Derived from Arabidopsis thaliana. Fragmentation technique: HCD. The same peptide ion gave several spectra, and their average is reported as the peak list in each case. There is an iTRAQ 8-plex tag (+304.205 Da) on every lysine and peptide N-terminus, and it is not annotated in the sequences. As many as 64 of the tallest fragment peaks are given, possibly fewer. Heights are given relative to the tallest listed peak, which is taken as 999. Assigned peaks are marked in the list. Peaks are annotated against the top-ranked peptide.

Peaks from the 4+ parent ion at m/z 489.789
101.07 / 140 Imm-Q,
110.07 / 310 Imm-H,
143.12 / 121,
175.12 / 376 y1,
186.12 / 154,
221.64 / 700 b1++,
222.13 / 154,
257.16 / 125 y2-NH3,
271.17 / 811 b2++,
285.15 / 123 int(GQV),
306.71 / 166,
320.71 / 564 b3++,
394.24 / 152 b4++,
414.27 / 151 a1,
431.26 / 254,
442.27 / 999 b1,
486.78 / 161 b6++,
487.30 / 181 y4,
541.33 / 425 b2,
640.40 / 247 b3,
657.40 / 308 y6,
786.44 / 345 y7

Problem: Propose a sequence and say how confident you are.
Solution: HVVFGQVVEGLNVVR (prob. 99%)

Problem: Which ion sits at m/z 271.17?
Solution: mz=271.17; ion=b2++; description=the first 2 residues (HV), charge 2+

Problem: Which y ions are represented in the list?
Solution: y1, y4, y6 and y7.

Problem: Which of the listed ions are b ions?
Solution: b1, b2, b3, b4 and b6.

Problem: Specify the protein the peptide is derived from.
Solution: Peptidyl-prolyl cis-trans isomerase CYP19-1 (CYP19-1, Q38900), residues 134 to 148.